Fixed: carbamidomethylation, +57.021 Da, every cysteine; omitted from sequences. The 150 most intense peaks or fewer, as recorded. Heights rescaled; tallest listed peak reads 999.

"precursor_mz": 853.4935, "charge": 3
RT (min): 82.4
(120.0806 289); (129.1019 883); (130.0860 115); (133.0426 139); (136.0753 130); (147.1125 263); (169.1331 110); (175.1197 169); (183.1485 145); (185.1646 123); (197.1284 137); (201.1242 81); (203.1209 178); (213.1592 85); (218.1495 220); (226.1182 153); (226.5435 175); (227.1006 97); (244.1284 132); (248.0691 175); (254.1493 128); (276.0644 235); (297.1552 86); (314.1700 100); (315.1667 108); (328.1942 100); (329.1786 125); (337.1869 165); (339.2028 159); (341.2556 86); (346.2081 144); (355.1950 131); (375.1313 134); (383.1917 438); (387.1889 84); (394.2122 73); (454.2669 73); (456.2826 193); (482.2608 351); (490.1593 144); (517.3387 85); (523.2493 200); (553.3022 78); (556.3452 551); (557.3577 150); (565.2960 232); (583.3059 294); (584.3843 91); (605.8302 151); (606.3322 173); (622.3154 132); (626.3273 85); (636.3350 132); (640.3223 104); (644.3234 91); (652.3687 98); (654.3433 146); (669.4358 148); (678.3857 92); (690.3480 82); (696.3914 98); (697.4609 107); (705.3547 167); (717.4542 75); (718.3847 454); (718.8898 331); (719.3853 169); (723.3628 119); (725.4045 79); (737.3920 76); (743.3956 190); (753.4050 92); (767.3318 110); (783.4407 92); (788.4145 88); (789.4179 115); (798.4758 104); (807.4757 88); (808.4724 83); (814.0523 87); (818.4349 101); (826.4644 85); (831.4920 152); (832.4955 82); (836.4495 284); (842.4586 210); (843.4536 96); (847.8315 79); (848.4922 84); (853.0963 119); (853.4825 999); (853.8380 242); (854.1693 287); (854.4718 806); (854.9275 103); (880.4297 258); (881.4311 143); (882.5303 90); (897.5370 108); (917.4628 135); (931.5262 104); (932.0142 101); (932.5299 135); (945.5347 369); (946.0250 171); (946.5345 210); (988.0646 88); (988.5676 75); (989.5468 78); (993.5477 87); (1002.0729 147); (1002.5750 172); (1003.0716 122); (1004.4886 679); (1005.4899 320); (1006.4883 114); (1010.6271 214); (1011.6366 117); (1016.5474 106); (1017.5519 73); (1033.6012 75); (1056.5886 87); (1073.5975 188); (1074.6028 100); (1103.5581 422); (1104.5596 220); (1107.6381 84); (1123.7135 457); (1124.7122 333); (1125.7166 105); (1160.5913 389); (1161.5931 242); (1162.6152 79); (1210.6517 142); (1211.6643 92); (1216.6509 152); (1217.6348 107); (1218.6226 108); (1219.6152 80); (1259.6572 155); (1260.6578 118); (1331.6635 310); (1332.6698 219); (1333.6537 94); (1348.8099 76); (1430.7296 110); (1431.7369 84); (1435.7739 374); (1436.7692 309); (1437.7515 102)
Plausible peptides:
* KLVDKLAELIPQHQFEIPIQAK | 0.99
Chemical formula: C119H196N30O32; Precursor error: -1.8 ppm; Explained intensity: 35%; Cleavages seen: 16 of 21; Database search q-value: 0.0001; Protein match: Elongation factor 4 (lepA, H9UDJ6); Position in protein: 515-536; Protein's organism: Fervidobacterium pennivorans; Order not fixed by the main ion series: K1-V3, A7-E8, P11-Q12, P18-I19
Fragment ions: 147.1125 is y1, 218.1495 is y2, 346.2081 is y3, 556.3452 is y5, 669.4358 is y6, 798.4758 is y7, 945.5347 is y8, 1073.5975 is y9, 1210.6517 is y10, 605.8302 is y10++, 1435.7739 is y12, 718.3847 is y12++, 931.5262 is y16++, 988.0646 is y17++, 341.2556 is b3, 456.2826 is b4, 584.3843 is b5, 697.4609 is b6, 897.5370 is b8, 1010.6271 is b9, 1123.7135 is b10, 1348.8099 is b12, 807.4757 is b14++, 1002.0729 is b17++, 129.1019 is y1-H2O, 130.0860 is y1-NH3, 201.1242 is y2-NH3, 329.1786 is y3-NH3, 1056.5886 is y9-NH3, 993.5477 is b17-NH3++, 847.8315 is precursor-NH3+++, 314.1700 is internal LAE, 339.2028 is internal IPQ, 120.0806 is imm(F), 606.3322 is y10++ M+1, 718.8898 is y12++ M+1, 719.3853 is y12++ M+2, 946.5345 is y8 M+1, 988.5676 is y17++ M+1, 1002.5750 is b17++ M+1, 1003.0716 is b17++ M+2, 1011.6366 is b9 M+1, 1074.6028 is y9 M+1, 1124.7122 is b10 M+1, 1125.7166 is b10 M+2, 1211.6643 is y10 M+1, 1436.7692 is y12 M+1

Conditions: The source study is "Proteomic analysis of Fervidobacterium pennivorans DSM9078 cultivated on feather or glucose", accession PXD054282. The sample was sourced from Fervidobacterium pennivorans DSM 9078. The proteins underwent trypsin digestion. The data come from Orbitrap Exploris 480.